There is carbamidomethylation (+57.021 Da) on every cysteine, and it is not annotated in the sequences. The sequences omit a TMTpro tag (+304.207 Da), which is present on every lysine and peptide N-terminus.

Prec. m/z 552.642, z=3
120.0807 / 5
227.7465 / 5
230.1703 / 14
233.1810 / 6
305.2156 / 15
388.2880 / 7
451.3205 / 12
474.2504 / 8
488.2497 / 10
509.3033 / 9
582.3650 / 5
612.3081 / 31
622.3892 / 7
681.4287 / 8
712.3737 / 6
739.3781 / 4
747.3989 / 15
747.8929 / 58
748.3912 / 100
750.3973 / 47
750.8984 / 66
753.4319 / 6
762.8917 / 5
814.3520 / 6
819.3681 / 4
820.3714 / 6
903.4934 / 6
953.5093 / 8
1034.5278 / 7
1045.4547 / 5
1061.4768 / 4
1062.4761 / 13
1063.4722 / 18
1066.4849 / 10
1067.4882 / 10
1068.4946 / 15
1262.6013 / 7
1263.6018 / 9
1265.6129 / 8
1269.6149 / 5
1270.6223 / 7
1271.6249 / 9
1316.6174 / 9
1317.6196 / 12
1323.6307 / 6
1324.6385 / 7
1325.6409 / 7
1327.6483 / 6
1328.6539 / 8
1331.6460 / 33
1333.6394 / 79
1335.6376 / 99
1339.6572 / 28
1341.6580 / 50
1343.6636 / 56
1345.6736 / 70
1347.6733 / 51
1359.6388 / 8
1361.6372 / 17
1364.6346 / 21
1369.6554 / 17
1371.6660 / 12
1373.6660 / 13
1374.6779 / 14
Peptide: GFIMAEVMK plus a sodium ion in place of a proton (+21.982 Da), site not determined
Match confidence: 40%
Peak annotations:
120.0807 / 5 = immonium F
227.7465 / 5 = ?
230.1703 / 14 = ?
233.1810 / 6 = ?
305.2156 / 15 = cleaved tag
388.2880 / 7 = ?
451.3205 / 12 = y1
474.2504 / 8 = ?
488.2497 / 10 = ?
509.3033 / 9 = b2
582.3650 / 5 = y2
612.3081 / 31 = ?
622.3892 / 7 = b3
681.4287 / 8 = y3
712.3737 / 6 = ?
739.3781 / 4 = ?
747.3989 / 15 = ?
747.8929 / 58 = ?
748.3912 / 100 = ?
750.3973 / 47 = ?
750.8984 / 66 = ?
753.4319 / 6 = b4
762.8917 / 5 = ?
814.3520 / 6 = ?
819.3681 / 4 = ?
820.3714 / 6 = ?
903.4934 / 6 = y5
953.5093 / 8 = ?
1034.5278 / 7 = y6
1045.4547 / 5 = ?
1061.4768 / 4 = ?
1062.4761 / 13 = ?
1063.4722 / 18 = ?
1066.4849 / 10 = ?
1067.4882 / 10 = ?
1068.4946 / 15 = ?
1262.6013 / 7 = ?
1263.6018 / 9 = ?
1265.6129 / 8 = ?
1269.6149 / 5 = ?
1270.6223 / 7 = ?
1271.6249 / 9 = ?
1316.6174 / 9 = ?
1317.6196 / 12 = ?
1323.6307 / 6 = ?
1324.6385 / 7 = ?
1325.6409 / 7 = ?
1327.6483 / 6 = ?
1328.6539 / 8 = ?
1331.6460 / 33 = ?
1333.6394 / 79 = ?
1335.6376 / 99 = ?
1339.6572 / 28 = ?
1341.6580 / 50 = ?
1343.6636 / 56 = ?
1345.6736 / 70 = ?
1347.6733 / 51 = ?
1359.6388 / 8 = ?
1361.6372 / 17 = ?
1364.6346 / 21 = ?
1369.6554 / 17 = ?
1371.6660 / 12 = ?
1373.6660 / 13 = ?
1374.6779 / 14 = ?

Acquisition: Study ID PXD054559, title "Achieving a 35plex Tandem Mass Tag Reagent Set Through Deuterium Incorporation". Species: Homo sapiens. Conditions of this sample: material: cells. The digestion used trypsin. Spectra were acquired by HCD fragmentation.